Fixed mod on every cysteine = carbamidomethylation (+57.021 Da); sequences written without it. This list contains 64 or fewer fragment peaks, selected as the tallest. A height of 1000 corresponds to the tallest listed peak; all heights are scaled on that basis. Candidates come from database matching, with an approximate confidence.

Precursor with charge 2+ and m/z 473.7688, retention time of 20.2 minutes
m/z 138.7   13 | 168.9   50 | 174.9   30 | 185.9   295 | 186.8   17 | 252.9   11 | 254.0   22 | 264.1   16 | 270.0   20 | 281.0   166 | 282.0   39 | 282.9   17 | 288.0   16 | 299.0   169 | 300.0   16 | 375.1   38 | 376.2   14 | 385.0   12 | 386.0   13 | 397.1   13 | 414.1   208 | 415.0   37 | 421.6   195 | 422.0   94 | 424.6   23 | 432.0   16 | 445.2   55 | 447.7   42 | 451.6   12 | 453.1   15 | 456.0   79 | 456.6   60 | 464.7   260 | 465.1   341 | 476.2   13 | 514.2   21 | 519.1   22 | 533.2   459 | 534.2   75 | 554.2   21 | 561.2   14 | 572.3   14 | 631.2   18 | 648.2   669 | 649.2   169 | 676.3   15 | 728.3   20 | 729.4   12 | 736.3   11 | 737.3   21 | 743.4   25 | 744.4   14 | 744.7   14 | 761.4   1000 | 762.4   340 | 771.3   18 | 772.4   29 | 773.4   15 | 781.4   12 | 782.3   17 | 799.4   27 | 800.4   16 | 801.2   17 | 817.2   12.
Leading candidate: GKLDGTSIR
Confidence: 99%
Calculated mass: 945.5243 Da; Bonds covered: 6 of 8; Precursor neutral mass: 945.523 Da
Fragment ions: b2-NH3 = 168.9, y1 = 174.9, b2 = 185.9, y2-H2O = 270.0, b3-H2O = 281.0, b3 = 299.0, y3 = 375.1, y3 isotope = 376.2, b4 = 414.1, b4 isotope = 415.0, y8^2+ = 445.2, p-H2O^2+ = 464.7, y5 = 533.2, y5 isotope = 534.2, b6-H2O = 554.2, y6 = 648.2, y6 isotope = 649.2, y7-H2O = 743.4, y7-H2O isotope = 744.4, y7 = 761.4, y7 isotope = 762.4, b8 = 772.4, b8 isotope = 773.4

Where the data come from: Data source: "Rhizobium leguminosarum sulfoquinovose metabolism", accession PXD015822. The sample is from Rhizobium cf. leguminosarum. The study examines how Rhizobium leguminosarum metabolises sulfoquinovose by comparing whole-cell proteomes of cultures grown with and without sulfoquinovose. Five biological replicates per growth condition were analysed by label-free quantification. Experimental condition: material: whole cell lysate; treatment: sulfoquinovose. The enzyme used for digestion was trypsin. Fragmentation: CID; instrument: LTQ Orbitrap Elite. The fragment scans are low resolution (about ±0.5 m/z).